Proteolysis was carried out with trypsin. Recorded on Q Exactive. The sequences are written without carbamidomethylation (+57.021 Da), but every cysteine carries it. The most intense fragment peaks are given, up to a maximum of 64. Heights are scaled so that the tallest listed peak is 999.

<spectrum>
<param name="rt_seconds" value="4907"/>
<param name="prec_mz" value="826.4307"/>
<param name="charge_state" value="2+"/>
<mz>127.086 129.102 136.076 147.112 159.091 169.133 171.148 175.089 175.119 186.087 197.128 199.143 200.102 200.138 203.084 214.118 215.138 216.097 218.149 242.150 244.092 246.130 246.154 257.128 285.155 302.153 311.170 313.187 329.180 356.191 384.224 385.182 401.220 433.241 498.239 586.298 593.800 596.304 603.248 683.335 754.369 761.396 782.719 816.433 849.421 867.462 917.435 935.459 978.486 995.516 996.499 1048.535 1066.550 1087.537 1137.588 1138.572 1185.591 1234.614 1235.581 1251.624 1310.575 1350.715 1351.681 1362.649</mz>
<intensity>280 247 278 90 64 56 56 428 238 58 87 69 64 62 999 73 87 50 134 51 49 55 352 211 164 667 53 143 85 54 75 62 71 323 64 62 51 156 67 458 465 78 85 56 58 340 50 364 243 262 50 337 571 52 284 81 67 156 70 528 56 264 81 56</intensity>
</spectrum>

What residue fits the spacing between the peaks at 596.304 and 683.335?
The difference is 87.031, which corresponds to serine (S), residue mass 87.032.

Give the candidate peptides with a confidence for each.
AMVVNAAQLASYSQAK
Confidence: very high
Alternative assignments: nothing close

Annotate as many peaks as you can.
y1+ (147.11), y2+ (218.15), y4+ (433.24), y5+ (596.30), y6+ (683.34), y7+ (754.37), y8+ (867.46), y9+ (995.52), y10+ (1066.55), y11+ (1137.59), y12+ (1251.62), y13+ (1350.72), b2+ (203.08), b3+ (302.15), b4+ (401.22), b6+ (586.30), y1-H2O+ (129.10), y2-H2O+ (200.14), y3-NH3+ (329.18), y9-NH3+ (978.49), y10-H2O+ (1048.54), y12-NH3+ (1234.61), b5-NH3+ (498.24), a2+ (175.09), VV-CO internal (171.15), NA internal (186.09), VV internal (199.14), AQ internal (200.10), VN internal (214.12), SQ internal (216.10), QL internal (242.15), VNA internal (285.16), VVN internal (313.19), VNAA internal (356.19), VVNA internal (384.22), NAAQ internal (385.18), imm. Y (136.08)